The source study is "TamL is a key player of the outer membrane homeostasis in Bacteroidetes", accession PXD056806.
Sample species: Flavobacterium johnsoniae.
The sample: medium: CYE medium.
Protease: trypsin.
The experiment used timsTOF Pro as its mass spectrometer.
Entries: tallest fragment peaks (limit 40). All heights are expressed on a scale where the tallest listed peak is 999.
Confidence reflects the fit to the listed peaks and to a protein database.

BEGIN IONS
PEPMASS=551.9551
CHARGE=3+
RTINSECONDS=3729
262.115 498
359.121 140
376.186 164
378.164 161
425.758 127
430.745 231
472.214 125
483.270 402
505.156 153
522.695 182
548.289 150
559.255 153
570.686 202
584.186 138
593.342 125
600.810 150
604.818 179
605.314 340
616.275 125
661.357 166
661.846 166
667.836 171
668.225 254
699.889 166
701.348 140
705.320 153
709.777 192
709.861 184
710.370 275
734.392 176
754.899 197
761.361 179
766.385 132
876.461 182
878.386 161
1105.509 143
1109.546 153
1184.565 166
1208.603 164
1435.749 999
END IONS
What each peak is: 425.758 [y7²⁺]; 483.270 [y8²⁺ +D]; 604.818 [y10²⁺ +NE]; 661.357 [y11²⁺ +I]; 1435.749 [y12 +N]; 709.861 [b12-H2O²⁺]; 359.121 [int. NED]
Possible identities:
- AFNINEDYVKEIAK, good
Modified residues: none; Elemental formula: C75H116N18O24; Mass error: +1.5 ppm; From protein: ATP-binding protein (Fjoh_3012, A5FFI7); Position in protein: 250-263; Measured neutral mass: 1652.843 Da; Order taken from the database: A1-F2, N5-E6, Y8-K14